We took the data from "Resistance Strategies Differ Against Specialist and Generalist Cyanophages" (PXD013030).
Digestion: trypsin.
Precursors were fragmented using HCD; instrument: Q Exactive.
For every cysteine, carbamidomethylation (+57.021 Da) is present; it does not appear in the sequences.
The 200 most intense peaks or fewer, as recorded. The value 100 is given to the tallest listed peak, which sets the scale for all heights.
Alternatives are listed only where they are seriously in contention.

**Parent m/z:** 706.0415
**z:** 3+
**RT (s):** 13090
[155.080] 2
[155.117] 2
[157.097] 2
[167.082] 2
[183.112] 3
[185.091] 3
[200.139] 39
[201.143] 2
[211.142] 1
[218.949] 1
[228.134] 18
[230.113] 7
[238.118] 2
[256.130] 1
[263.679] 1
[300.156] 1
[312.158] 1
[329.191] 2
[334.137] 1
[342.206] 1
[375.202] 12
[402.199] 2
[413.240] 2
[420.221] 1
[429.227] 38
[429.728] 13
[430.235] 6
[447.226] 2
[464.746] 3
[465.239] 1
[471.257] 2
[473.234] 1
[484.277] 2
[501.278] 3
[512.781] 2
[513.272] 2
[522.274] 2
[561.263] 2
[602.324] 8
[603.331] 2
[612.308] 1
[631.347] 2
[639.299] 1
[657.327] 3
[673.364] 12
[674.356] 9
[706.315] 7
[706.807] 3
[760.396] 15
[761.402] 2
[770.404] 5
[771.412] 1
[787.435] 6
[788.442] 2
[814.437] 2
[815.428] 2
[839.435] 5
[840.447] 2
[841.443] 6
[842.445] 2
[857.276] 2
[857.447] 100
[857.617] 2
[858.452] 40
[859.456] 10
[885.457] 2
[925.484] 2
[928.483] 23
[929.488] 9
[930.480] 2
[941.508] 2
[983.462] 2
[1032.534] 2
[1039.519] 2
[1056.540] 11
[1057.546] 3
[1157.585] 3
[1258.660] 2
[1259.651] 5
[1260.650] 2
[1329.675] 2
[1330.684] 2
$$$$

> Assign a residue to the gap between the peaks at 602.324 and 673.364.
The spacing comes out at 71.040. That corresponds to alanine (A), residue mass 71.037.

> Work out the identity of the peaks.
329.191 = y3 +GPR | 501.278 = y5 +AT | 602.324 = y6 +T | 673.364 = y7 +A | 760.396 = y8 +S | 857.447 = y9 +P | 429.227 = y9²⁺ | 928.483 = y10 +A | 464.746 = y10²⁺ | 1056.540 = y11 +Q | 1157.585 = y12 +T | 1329.675 = y14 +AT | 228.134 = b2 +NL | 375.202 = b3 +F | 561.263 = b5 +AD | 674.356 = b6 +L | 787.435 = b7 +L | 1259.651 = b12 | 839.435 = y9-H2O | 420.221 = y9-H2O²⁺ | 1039.519 = y11-NH3 | 657.327 = b6-NH3 | 770.404 = b7-NH3 | 841.443 = b8-NH3 | 941.508 = b9-H2O | 200.139 = a2 | 155.080 = internal GP | 157.097 = internal PS-CO | 167.082 = internal PS-H2O | 185.091 = internal PS | 230.113 = internal TQ | 238.118 = internal APS-H2O | 256.130 = internal APS | 300.156 = internal ADL | 334.137 = internal FAD | 402.199 = internal ATTQ | 413.240 = internal ADLL | 447.226 = internal LFAD | 201.143 = a2 iso1 | 429.728 = y9²⁺ iso1 | 603.331 = y6 iso1 | 761.402 = y8 iso1 | 771.412 = b7-NH3 iso1 | 788.442 = b7 iso1 | 842.445 = b8-NH3 iso1 | 858.452 = y9 iso1 | 859.456 = y9 iso2 | 929.488 = y10 iso1 | 1057.546 = y11 iso1 | 1260.650 = b12 iso1 | 1330.684 = y14 iso1

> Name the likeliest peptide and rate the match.
NLFADLLATTQAPSATATGPR (99%)

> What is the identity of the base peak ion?
m/z 857.447 represents y9, namely the last 9 residues (PSATATGPR), charge 1+.

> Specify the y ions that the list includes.
y3, y5, y6, y7, y8, y9, y10, y11, y12 and y14.

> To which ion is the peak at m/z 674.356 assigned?
m/z 674.356 is due to b6, that is, the first 6 residues (NLFADL), charge 1+.